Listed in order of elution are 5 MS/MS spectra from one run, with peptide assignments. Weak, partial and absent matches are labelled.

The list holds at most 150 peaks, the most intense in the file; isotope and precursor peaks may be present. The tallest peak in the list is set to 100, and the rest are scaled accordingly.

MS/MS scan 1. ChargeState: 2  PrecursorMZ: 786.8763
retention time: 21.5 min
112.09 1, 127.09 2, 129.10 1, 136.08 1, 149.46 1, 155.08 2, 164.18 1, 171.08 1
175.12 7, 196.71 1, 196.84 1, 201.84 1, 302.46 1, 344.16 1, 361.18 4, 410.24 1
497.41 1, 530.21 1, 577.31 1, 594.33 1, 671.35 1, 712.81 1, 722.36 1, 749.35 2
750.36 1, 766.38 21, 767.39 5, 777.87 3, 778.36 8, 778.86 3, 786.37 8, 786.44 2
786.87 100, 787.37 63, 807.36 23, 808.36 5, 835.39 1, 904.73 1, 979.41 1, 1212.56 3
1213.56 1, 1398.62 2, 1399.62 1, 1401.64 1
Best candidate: GPP[Oxidation]GLRGDP[Oxidation]GFEGER
Confidence: outside chance
Explained peaks:
112.09  imm(R-NH3)
127.09  a2
155.08  b2
171.08  P[Oxidation]G internal
175.12  y1
344.16  y3-NH3
361.18  y3
577.31  b6-NH3
594.33  b6
749.35  b8-NH3
750.36  b8-NH3 isotope
766.38  b8
767.39  b8 isotope
777.87  precursor-H2O++
778.36  precursor-NH3++
778.86  precursor-NH3++ isotope
786.87  precursor++
787.37  precursor++ isotope
807.36  y7
808.36  y7 isotope
979.41  y9
1212.56  b12
1213.56  b12 isotope
1398.62  b14
1399.62  b14 isotope
1401.64  y13-NH3

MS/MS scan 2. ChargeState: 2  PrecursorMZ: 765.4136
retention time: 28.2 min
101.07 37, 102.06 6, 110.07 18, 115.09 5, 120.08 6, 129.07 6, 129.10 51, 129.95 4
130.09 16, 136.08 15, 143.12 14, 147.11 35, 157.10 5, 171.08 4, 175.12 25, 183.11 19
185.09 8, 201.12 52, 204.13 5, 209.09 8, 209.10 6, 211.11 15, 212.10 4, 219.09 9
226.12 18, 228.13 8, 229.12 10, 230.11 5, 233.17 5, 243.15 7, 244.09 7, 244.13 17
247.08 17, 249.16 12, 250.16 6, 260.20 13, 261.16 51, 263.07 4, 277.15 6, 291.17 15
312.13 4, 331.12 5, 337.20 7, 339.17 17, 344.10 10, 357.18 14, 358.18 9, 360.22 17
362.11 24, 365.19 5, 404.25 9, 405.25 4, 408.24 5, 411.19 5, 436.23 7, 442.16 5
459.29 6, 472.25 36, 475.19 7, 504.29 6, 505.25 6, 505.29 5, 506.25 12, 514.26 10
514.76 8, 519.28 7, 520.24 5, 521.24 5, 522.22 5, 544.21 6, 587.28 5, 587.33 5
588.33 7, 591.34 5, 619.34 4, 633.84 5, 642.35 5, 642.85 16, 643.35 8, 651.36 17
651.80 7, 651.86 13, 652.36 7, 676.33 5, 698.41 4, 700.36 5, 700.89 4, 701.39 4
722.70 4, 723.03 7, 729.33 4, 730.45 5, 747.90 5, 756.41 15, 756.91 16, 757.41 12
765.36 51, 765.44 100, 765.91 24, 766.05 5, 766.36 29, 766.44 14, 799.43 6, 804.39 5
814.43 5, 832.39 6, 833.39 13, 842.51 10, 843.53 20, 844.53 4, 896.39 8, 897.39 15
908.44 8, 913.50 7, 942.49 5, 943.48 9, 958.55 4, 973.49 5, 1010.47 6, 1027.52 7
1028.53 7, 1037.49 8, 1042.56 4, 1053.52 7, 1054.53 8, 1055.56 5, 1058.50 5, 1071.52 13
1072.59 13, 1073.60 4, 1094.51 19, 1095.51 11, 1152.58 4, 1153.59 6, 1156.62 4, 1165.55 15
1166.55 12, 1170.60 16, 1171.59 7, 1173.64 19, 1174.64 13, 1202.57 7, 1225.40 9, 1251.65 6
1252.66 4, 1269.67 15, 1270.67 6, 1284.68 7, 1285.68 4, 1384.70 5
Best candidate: EVQTNDLK[Methyl]EVVNK
Confidence: probable
Chemical formula: C65H112N18O24; Precursor error: +1.9 ppm; Protein's organism: Homo sapiens
Explained peaks:
101.07  imm(Q)
102.06  a1
129.10  y1-H2O
130.09  y1-NH3
147.11  y1
201.12  a2
211.11  b2-H2O
229.12  b2
243.15  y2-H2O
244.13  y2-NH3
261.16  y2
331.12  TND internal
339.17  b3-H2O
357.18  b3
360.22  y3
459.29  y4
587.33  y10++
588.33  y5
642.35  y11-H2O++
642.85  y11-NH3++
643.35  y11-NH3++ isotope
651.36  y11++
651.86  y11++ isotope
652.36  y11++ 2nd isotope
700.89  y12++
701.39  y12++ isotope
730.45  y6
756.41  precursor-H2O++
756.91  precursor-H2O++ isotope
757.41  precursor-H2O++ 2nd isotope
843.53  y7
844.53  y7 isotope
942.49  b8
958.55  y8
1053.52  b9-H2O
1054.53  b9-H2O isotope
1071.52  b9
1072.59  y9
1073.60  y9 isotope
1152.58  b10-H2O
1153.59  b10-H2O isotope
1156.62  y10-NH3
1170.60  b10
1173.64  y10
1174.64  y10 isotope
1251.65  b11-H2O
1252.66  b11-H2O isotope
1269.67  b11
1270.67  b11 isotope
1284.68  y11-NH3
1285.68  y11-NH3 isotope

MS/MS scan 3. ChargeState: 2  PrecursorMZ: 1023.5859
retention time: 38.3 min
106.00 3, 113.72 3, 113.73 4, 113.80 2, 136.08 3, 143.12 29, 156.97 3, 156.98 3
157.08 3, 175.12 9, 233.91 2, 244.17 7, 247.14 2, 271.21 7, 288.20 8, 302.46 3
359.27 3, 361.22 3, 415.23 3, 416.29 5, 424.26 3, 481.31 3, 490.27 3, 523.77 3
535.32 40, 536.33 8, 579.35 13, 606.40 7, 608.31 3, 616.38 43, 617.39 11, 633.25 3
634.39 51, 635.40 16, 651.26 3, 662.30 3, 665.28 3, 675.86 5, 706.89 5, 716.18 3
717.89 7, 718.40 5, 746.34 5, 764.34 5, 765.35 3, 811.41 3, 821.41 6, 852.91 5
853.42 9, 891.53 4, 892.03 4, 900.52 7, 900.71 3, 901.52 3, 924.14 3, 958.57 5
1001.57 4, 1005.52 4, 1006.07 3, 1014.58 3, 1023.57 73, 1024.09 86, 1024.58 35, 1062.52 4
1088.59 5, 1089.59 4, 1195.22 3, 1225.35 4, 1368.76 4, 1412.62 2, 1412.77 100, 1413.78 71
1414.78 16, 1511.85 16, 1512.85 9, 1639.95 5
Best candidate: YTK[Methyl]KVPQVSTPTLVEVSR
Confidence: favoured
Other candidates: YTKK[Methyl]VPQVSTPTLVEVSR [outside chance]
The site of the modification is ambiguous.
Protein's organism: Homo sapiens
Explained peaks, assuming the first:
136.08  imm(Y)
175.12  y1
244.17  TK[Methyl] internal
271.21  K[Methyl]K internal
361.22  y3
424.26  VPQV internal
535.32  b4
536.33  b4 isotope
606.40  a5
616.38  b5-H2O
617.39  b5-H2O isotope
634.39  b5
635.40  b5 isotope
706.89  y13++
891.53  y16++
892.03  y16++ isotope
900.52  y8
901.52  y8 isotope
958.57  b8
1001.57  y9
1014.58  precursor-H2O++
1088.59  y10
1089.59  y10 isotope
1412.77  y13
1413.78  y13 isotope
1414.78  y13 2nd isotope
1511.85  y14
1512.85  y14 isotope
1639.95  y15

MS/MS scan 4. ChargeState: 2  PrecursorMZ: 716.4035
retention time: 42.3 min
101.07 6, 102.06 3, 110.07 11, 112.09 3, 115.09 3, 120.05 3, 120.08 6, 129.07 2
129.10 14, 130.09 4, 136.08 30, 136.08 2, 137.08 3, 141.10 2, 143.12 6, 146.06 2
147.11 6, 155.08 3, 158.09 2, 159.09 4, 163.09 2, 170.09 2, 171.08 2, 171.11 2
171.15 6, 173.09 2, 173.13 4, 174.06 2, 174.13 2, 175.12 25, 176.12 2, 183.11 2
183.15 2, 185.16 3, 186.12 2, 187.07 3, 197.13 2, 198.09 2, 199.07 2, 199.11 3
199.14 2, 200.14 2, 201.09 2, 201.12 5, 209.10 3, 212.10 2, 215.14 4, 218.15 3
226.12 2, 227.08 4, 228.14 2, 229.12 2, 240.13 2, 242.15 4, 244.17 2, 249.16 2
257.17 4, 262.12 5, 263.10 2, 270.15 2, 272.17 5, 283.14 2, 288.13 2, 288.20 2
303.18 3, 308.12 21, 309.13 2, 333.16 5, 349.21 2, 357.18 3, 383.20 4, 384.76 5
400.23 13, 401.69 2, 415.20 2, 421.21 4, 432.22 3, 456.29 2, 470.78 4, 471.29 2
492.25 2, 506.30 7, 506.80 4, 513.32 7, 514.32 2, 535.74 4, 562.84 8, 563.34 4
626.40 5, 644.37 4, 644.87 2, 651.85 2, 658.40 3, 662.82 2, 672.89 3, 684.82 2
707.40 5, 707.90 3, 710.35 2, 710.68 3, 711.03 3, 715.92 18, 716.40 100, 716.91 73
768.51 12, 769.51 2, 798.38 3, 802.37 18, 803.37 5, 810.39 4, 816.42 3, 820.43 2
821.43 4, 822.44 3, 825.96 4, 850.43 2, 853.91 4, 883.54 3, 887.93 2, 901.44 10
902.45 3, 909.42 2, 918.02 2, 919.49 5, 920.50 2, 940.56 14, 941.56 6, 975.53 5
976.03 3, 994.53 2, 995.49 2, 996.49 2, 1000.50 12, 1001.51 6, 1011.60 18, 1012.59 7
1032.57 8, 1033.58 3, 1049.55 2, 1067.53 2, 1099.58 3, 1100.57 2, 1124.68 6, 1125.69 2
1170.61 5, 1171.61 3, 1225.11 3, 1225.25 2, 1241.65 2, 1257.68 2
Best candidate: SGYLAGDK[Methyl]LLPQR
Confidence: probable
Chemical formula: C64H106N18O19; Precursor error: +3.0 ppm; Protein's organism: Homo sapiens
Explained peaks:
101.07  imm(Q)
112.09  imm(R-NH3)
129.07  AG internal
136.08  imm(Y)
137.08  imm(Y) isotope
158.09  y1-NH3
175.12  y1
176.12  y1 isotope
226.12  PQ internal
242.15  LAG internal
303.18  y2
308.12  b3
309.13  b3 isotope
357.18  LAGD internal
383.20  y3-NH3
384.76  y6++
400.23  y3
421.21  b4
470.78  y8++
471.29  y8++ isotope
492.25  b5
506.30  y9++
506.80  y9++ isotope
513.32  y4
514.32  y4 isotope
562.84  y10++
563.34  y10++ isotope
626.40  y5
644.37  y11++
644.87  y11++ isotope
672.89  y12++
707.40  precursor-H2O++
716.40  precursor++
716.91  precursor++ isotope
768.51  y6
769.51  y6 isotope
883.54  y7
919.49  b9
920.50  b9 isotope
940.56  y8
941.56  y8 isotope
1011.60  y9
1012.59  y9 isotope
1032.57  b10
1033.58  b10 isotope
1124.68  y10
1125.69  y10 isotope
1257.68  b12

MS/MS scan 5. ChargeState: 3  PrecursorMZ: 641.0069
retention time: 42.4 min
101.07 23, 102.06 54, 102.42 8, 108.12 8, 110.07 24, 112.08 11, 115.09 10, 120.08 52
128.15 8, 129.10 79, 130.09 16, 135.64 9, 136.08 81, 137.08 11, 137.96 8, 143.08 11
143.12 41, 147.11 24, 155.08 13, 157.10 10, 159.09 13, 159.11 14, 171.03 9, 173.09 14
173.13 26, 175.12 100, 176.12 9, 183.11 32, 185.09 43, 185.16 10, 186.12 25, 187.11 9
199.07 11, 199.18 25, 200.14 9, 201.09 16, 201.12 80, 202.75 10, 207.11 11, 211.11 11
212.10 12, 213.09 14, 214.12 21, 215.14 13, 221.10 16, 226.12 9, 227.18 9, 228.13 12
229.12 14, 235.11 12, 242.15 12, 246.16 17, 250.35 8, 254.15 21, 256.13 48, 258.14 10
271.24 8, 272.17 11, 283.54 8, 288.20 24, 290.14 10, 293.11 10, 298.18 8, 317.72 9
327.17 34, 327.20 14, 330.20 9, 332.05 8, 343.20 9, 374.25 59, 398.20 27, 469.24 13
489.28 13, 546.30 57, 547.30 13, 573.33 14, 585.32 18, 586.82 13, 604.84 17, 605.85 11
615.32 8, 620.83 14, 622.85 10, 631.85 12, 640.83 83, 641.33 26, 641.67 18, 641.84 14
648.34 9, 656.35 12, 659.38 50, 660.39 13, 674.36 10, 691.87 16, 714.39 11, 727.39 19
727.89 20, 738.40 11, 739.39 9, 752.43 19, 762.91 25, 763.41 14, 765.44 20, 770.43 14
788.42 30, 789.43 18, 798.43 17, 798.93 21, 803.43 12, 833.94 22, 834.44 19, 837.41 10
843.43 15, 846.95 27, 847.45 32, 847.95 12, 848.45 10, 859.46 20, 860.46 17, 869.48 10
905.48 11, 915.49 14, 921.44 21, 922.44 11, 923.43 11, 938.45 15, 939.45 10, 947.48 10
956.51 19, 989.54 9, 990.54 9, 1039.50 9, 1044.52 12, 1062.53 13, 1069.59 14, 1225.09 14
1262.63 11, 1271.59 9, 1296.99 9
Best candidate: EVSGIK[Methyl]AAYEAELGDARK
Confidence: favoured
Explained peaks:
102.06  a1
129.10  y1-H2O
130.09  y1-NH3
136.08  imm(Y)
137.08  imm(Y) isotope
147.11  y1
201.12  a2
211.11  b2-H2O
229.12  b2
258.14  SGI internal
330.20  y6++
374.25  y3
489.28  y4
546.30  y5
547.30  y5 isotope
659.38  y6
660.39  y6 isotope
752.43  b8-H2O
770.43  b8
788.42  y7
789.43  y7 isotope
803.43  y15++
846.95  y16++
847.45  y16++ isotope
847.95  y16++ 2nd isotope
848.45  y16++ 3rd isotope
859.46  y8
860.46  y8 isotope
915.49  b9-H2O
1044.52  b10-H2O
1062.53  b10
1262.63  b12

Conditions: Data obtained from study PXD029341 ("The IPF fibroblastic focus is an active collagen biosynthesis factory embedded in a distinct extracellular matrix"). The sample was sourced from Homo sapiens. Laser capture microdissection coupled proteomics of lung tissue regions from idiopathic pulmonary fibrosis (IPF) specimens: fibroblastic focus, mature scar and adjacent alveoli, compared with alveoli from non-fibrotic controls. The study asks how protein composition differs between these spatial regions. Experimental condition: material: lung tissue, laser capture microdissected; clinical group: non-fibrotic control. The protein sample was treated with trypsin for digestion. Fragment spectra were generated by HCD and measured on Q Exactive HF.